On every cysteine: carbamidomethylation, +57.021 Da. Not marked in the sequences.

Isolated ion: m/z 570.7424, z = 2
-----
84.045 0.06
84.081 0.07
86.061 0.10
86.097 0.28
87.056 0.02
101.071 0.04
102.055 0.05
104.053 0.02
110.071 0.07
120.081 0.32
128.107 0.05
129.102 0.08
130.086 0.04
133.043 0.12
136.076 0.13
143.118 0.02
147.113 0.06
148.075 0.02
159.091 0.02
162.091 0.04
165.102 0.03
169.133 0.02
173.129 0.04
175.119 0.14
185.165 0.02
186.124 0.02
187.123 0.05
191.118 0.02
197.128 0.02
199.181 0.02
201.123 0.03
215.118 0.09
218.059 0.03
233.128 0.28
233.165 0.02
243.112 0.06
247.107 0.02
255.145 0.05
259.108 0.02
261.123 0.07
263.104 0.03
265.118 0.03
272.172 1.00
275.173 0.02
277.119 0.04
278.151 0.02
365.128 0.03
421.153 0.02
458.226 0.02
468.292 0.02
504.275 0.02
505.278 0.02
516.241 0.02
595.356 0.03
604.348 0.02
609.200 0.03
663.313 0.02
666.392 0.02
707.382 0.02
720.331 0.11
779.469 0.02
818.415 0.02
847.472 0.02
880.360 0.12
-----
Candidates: {"(+42.01)-AFCGFEDPR": "99%"}
PTMs: acetylation on the N-terminus | Chemical formula: C50H69N13O16S | Calculated monoisotopic mass: 1139.4706 Da | Precursor mass error: -0.3 ppm | Backbone bonds with an ion: 6 of 8 | Organism: Homo sapiens | Precursor neutral mass: 1139.470 Da | Order not shown by the fragments: A1-F2, E6-D7
Fragment assignments:
-----
84.045 0.06 E-H2O immonium
84.081 0.07 ?
86.061 0.10 a1
86.097 0.28 ?
87.056 0.02 ?
101.071 0.04 ?
102.055 0.05 E immonium
104.053 0.02 ?
110.071 0.07 ?
120.081 0.32 F immonium
128.107 0.05 ?
129.102 0.08 ?
130.086 0.04 ?
133.043 0.12 C(cam) immonium
136.076 0.13 ?
143.118 0.02 ?
147.113 0.06 ?
148.075 0.02 ?
159.091 0.02 ?
162.091 0.04 ?
165.102 0.03 ?
169.133 0.02 ?
173.129 0.04 ?
175.119 0.14 y1
185.165 0.02 ?
186.124 0.02 ?
187.123 0.05 ?
191.118 0.02 ?
197.128 0.02 ?
199.181 0.02 ?
201.123 0.03 ?
215.118 0.09 ?
218.059 0.03 int(CG)
233.128 0.28 a2
233.165 0.02 ?
243.112 0.06 b2-H2O
247.107 0.02 ?
255.145 0.05 y2-NH3
259.108 0.02 int(FE-H2O)
261.123 0.07 b2
263.104 0.03 ?
265.118 0.03 ?
272.172 1.00 y2
275.173 0.02 ?
277.119 0.04 int(FE)
278.151 0.02 ?
365.128 0.03 int(FCG)
421.153 0.02 b3
458.226 0.02 ?
468.292 0.02 ?
504.275 0.02 ?
505.278 0.02 ?
516.241 0.02 y4
595.356 0.03 ?
604.348 0.02 ?
609.200 0.03 ?
663.313 0.02 y5
666.392 0.02 ?
707.382 0.02 ?
720.331 0.11 y6
779.469 0.02 ?
818.415 0.02 ?
847.472 0.02 ?
880.360 0.12 y7
-----

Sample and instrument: Sample origin: Homo sapiens. Digestion: trypsin. Fragmentation by HCD.